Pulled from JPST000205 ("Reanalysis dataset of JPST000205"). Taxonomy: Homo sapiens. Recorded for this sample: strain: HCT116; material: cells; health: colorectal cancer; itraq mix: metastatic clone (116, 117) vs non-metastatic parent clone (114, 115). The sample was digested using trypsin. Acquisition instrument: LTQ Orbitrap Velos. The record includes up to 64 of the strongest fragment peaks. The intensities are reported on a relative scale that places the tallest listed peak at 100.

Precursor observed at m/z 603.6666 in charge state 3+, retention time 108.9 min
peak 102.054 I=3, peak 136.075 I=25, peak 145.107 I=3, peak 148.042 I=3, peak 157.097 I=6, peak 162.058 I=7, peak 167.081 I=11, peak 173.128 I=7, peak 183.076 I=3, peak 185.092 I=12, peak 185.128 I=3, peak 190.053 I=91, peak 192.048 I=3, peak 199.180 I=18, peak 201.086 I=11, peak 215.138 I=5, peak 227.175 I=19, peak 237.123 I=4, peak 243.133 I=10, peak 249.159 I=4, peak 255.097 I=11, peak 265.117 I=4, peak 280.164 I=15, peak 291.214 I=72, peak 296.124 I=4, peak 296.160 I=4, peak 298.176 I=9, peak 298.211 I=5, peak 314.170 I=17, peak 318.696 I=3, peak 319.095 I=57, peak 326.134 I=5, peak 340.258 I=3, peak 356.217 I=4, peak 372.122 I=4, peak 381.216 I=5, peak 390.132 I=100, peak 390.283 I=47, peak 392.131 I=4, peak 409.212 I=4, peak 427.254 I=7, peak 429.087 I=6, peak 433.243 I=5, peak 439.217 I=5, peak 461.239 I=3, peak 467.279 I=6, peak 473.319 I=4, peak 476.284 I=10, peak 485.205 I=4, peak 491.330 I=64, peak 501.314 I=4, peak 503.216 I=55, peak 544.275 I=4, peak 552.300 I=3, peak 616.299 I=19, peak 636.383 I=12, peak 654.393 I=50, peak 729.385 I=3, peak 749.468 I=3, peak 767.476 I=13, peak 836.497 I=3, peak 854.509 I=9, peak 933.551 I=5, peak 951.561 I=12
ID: [Acetyl]-M[Oxidation]EALILEPSLYTVK[iTRAQ4plex] (near certain)
Formula: C80[13C]3H137N16[15N]O25S
Backbone bonds with an ion: 13 of 13
Protein's organism: Homo sapiens
Order not fixed by the main ion series: none
Fragment assignments: 102.054 immonium E, 136.075 immonium Y, 157.097 int PS-CO, 162.058 a1, 167.081 int PS-H2O, 183.076 int EA-H2O, 185.092 int PS, 185.128 int AL, 190.053 b1, 199.180 int LI-CO, 201.086 int EA, 215.138 int LE-CO, 227.175 int LI, 237.123 int YT-CO, 243.133 int LE, 255.097 b2-CH4SO, 265.117 int YT, 280.164 int PSL-H2O, 291.214 y1, 296.160 int EAL-H2O, 298.176 int PSL, 298.211 int ALI, 314.170 int EAL, 318.696 y4-H2O++, 319.095 b2, 326.134 b3-CH4SO, 340.258 int LIL, 356.217 int ILE, 372.122 b3-H2O, 390.132 b3, 390.283 y2, 427.254 int EALI, 439.217 b4-CH4SO, 461.239 int PSLY, 467.279 y7-H2O++, 473.319 y3-H2O, 476.284 y7++, 485.205 b4-H2O, 491.330 y3, 503.216 b4, 552.300 b5-CH4SO, 616.299 b5, 636.383 y4-H2O, 654.393 y4, 729.385 b6, 749.468 y5-H2O, 767.476 y5, 836.497 y6-H2O, 854.509 y6, 933.551 y7-H2O, 951.561 y7